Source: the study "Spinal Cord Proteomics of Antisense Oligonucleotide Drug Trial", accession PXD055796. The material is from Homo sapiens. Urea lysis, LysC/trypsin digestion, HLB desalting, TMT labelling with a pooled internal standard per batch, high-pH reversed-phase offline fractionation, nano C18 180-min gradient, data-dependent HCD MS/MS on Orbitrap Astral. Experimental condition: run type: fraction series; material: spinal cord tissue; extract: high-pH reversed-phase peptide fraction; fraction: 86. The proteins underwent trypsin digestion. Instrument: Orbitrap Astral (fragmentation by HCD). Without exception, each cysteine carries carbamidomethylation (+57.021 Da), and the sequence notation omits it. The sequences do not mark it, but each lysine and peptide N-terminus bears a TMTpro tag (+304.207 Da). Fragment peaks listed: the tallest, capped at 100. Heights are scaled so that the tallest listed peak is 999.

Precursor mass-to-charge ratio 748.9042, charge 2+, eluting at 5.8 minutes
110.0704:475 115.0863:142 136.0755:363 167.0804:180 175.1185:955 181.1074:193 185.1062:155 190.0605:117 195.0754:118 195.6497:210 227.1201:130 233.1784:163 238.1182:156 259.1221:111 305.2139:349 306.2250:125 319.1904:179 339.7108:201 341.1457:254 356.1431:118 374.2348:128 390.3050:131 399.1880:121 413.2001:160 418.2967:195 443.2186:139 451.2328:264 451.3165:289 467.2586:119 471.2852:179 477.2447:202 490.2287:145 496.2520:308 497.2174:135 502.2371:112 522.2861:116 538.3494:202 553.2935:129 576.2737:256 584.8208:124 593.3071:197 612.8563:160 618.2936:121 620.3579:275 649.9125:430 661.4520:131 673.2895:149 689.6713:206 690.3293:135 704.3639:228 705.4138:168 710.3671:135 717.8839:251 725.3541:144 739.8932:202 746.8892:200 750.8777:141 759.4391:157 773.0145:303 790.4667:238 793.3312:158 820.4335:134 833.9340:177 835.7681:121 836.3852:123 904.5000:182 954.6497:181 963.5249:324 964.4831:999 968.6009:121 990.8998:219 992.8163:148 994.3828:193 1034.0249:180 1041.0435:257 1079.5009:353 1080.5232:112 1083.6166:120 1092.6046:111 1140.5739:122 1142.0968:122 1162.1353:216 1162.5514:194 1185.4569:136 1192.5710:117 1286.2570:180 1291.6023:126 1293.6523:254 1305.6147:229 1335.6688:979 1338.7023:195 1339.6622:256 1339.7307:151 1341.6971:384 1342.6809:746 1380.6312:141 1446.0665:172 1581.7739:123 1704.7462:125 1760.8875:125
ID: LDSLGNPSAYR
Chance of being right: 0.99
Chemical formula: C59[13C]7H106N16[15N]2O21 | Monoisotopic mass: 1495.7955 Da | Mass error: -1.1 ppm | Matched intensity: 24% | Bond coverage: 7 of 10 | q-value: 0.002 | Taxon: Homo sapiens | Neutral mass: 1495.794 Da | Order taken from the database: L4-G5, S8-Y10
Fragment annotation: 175.12 -> y(1), 496.25 -> y(4), 593.31 -> y(5), 964.48 -> y(9), 1079.50 -> y(10), 418.30 -> b(1), 620.36 -> b(3), 790.47 -> b(5), 904.50 -> b(6), 576.27 -> y(5)-NH3, 690.33 -> y(6)-NH3, 390.31 -> a(1), 739.89 -> p-H2O^2, 136.08 -> Y immonium, 305.21 -> cleaved tag